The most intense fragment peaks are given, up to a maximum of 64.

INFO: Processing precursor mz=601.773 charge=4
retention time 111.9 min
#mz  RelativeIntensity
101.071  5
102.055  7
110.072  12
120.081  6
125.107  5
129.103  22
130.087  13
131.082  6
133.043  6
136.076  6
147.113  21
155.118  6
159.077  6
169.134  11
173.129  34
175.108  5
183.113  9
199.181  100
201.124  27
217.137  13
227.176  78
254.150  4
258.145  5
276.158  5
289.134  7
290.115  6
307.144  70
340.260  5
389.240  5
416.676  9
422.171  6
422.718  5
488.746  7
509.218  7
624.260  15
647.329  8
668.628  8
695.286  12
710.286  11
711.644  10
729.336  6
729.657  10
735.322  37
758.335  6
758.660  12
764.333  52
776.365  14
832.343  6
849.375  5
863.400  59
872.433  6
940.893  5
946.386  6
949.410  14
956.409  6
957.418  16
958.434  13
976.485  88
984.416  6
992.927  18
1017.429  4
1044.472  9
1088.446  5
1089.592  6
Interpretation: LSAEERWLGDTEANHC[Carbamidomethyl]LDC[Carbamidomethyl]K
Estimated confidence: firm, 99%
Could also be: none close
Chemical formula: C99H154N30O36S2
Monoisotopic mass: 2403.0583 Da
Explained intensity: 42%
Source protein: FYVE and coiled-coil domain-containing protein 1 (FYCO1, Q9BQS8)
Organism: Homo sapiens
Neutral mass: 2403.063 Da
Annotated peaks:
| m/z | ion |
|---|---|
| 147.113 | y1 |
| 307.144 | y2 |
| 422.171 | y3 |
| 695.286 | y5 |
| 832.343 | y6 |
| 416.676 | y6++ |
| 946.386 | y7 |
| 1017.429 | y8 |
| 509.218 | y8++ |
| 624.260 | y10++ |
| 710.286 | y12++ |
| 668.628 | y16+++ |
| 711.644 | y17+++ |
| 735.322 | y18+++ |
| 764.333 | y19+++ |
| 201.124 | b2 |
| 872.433 | b7 |
| 129.103 | y1-H2O |
| 130.087 | y1-NH3 |
| 289.134 | y2-H2O |
| 290.115 | y2-NH3 |
| 183.113 | b2-H2O |
| 254.150 | b3-H2O |
| 173.129 | a2 |
| 102.055 | imm(E) |
| 110.072 | imm(H) |
| 133.043 | imm(C(cam)) |

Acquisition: Organism of origin: Homo sapiens. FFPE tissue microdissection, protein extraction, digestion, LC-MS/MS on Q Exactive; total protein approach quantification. Conditions of this sample: material: colorectal tissue, microdissected cells (FFPE); clinical group: adenoma. Digestion enzyme: trypsin. Fragmentation technique: HCD.